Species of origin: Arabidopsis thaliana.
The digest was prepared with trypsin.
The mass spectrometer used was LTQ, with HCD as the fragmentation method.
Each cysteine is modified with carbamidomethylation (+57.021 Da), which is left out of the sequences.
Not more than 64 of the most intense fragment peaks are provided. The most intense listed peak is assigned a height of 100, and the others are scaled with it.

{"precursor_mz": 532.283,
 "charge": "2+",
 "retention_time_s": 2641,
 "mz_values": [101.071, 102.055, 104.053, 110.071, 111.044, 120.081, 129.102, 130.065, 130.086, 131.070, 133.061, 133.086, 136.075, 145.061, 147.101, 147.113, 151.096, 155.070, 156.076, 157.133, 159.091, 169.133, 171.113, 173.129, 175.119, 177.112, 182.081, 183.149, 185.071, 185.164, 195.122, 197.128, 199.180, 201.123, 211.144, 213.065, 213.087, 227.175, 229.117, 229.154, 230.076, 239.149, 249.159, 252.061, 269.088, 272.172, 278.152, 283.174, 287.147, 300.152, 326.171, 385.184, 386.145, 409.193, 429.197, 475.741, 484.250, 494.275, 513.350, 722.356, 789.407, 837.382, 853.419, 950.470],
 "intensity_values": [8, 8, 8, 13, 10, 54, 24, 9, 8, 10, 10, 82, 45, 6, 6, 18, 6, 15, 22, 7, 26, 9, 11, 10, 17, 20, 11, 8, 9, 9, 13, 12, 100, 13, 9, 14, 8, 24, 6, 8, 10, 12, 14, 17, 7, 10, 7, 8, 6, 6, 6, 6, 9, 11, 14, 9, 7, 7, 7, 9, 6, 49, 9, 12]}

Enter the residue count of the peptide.
It contains 9 residues.

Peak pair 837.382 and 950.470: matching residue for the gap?
The two peaks differ by 113.088; this matches leucine or isoleucine (L/I), residue mass 113.084.

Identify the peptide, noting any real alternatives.
#1 LIDALEMMK, probability 0.90

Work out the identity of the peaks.
y1: 147.113
y2: 278.152
y3: 409.193
y6: 722.356
y7: 837.382
y8: 950.470
y8 2+: 475.741
b2: 227.175
y1-H2O: 129.102
y1-NH3: 130.086
a2: 199.180
int. IDA: 300.152
int. DALE: 429.197
immonium E: 102.055
immonium M: 104.053

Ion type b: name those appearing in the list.
b2.

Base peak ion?
m/z 199.180 is due to a2, that is, the first 2 residues (LI), charge 1+, minus CO.

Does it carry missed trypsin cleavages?
None.